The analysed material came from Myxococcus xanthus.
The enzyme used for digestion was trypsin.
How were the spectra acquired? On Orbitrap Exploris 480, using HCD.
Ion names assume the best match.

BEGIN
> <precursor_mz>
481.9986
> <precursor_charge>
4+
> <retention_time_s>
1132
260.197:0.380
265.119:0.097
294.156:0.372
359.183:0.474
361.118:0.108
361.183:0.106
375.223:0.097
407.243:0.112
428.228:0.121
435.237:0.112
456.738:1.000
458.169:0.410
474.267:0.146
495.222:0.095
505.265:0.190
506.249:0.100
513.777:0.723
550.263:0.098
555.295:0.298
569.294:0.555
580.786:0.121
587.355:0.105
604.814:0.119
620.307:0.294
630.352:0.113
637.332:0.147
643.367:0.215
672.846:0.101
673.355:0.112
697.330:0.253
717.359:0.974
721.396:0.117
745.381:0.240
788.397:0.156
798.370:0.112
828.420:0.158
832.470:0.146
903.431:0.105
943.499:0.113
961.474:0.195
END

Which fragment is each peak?
260.20 is y2 | 375.22 is y3 | 620.31 is y5 | 717.36 is y6 | 359.18 is y6^2 | 788.40 is y7 | 294.16 is b3 | 407.24 is b4 | 643.37 is b6 | 428.23 is b8^2 | 456.74 is b9^2 | 505.27 is b10^2 | 569.29 is b11^2 | 604.81 is b12^2 | 361.12 is int NMD | 458.17 is int PNMD | 495.22 is int PDGPQ

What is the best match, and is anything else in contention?
- GHVIVHPDGPQAPNMDLK 99%

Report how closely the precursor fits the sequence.
Since the calculated m/z is 481.9979, the error works out to +1.4 ppm.